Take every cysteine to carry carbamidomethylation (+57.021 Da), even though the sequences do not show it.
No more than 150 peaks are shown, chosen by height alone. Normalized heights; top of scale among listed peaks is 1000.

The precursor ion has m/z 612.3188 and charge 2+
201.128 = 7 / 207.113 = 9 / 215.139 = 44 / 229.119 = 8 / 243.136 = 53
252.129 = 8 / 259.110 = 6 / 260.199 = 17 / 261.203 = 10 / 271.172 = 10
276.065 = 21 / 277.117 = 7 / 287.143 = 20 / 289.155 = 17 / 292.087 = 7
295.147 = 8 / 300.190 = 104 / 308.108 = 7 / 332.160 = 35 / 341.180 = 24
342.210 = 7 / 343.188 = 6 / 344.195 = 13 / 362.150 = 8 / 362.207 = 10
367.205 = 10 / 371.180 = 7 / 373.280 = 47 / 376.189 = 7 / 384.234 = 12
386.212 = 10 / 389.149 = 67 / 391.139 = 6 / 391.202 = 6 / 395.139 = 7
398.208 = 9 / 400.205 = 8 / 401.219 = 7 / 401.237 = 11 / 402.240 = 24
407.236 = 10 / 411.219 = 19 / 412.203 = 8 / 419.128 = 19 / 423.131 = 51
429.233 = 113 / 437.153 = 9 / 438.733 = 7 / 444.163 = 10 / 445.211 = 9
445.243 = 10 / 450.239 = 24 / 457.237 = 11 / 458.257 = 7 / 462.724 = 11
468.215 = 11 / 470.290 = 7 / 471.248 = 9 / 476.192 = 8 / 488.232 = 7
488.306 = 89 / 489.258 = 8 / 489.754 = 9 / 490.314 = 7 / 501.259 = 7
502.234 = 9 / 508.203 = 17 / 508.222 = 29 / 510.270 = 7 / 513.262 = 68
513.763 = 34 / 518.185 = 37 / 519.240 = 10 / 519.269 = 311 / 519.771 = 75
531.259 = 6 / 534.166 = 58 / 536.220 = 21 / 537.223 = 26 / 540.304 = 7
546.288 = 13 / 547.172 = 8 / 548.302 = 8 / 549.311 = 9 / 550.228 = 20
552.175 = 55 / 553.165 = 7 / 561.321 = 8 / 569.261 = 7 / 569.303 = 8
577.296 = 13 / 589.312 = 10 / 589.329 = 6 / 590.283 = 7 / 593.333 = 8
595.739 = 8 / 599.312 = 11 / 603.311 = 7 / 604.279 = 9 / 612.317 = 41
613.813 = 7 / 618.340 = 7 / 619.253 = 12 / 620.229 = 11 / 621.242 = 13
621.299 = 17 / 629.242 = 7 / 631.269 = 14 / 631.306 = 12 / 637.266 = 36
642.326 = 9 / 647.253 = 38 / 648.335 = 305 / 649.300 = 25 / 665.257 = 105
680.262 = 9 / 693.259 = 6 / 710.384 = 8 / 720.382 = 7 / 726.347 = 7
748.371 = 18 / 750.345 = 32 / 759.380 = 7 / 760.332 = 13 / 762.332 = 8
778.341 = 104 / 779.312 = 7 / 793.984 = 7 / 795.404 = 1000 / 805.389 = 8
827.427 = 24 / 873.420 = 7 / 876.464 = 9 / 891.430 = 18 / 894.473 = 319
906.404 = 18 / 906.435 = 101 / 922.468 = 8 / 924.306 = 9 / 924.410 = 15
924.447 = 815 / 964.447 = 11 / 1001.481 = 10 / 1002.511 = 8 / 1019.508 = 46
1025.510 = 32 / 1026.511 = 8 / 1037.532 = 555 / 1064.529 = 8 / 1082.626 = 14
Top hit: SVIEFCDLLK
Confidence: 99%
Alternatives: -
Modifications: only the fixed ones
Monoisotopic mass: 1222.6268 Da
Mass error: -3.0 ppm
Matched intensity: 66%
Source protein: Redoxin domain protein (Amuc_0260, B2UMF4)
Protein positions: 501-510
Measured neutral mass: 1222.623 Da
Order not fixed by the main ion series: S1-V2, L9-K10
Annotation: 215.139 [internal-IE-CO], 229.119 [internal-DL], 243.136 [internal-IE], 260.199 [y2], 276.065 [internal-CD], 277.117 [internal-EF], 300.190 [b3], 308.108 [internal-FC], 373.280 [y3], 389.149 [internal-CDL], 398.208 [y6++], 401.237 [a4], 411.219 [b4-H2O], 423.131 [internal-FCD], 429.233 [b4], 462.724 [y7++], 470.290 [y4-H2O], 488.306 [y4], 502.234 [internal-CDLL], 519.269 [y8++], 519.771 [y8++ isotope], 550.228 [internal-IEFC], 552.175 [internal-EFCD], 603.311 [prec-H2O++], 612.317 [prec++], 631.306 [y5-NH3], 648.335 [y5], 795.404 [y6], 906.435 [y7-H2O], 924.447 [y7], 964.447 [b8], 1037.532 [y8]
Looks chimeric with: SLMPSFITAMK, charge 2, m/z 613.32; its peaks: 332.160 [b3], 450.239 [y4], 710.384 [y6], 894.473 [y8], 1025.510 [y9]

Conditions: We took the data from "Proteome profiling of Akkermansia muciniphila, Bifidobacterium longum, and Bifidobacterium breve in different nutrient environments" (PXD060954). Species sampled: Akkermansia muciniphila ATCC BAA-835. Recorded for this sample: strain: ATCC BAA-835; treatment: monoculture; medium: BHI base medium; material: cell pellet; time: 24 h. Digest: trypsin. MS instrument: timsTOF Pro.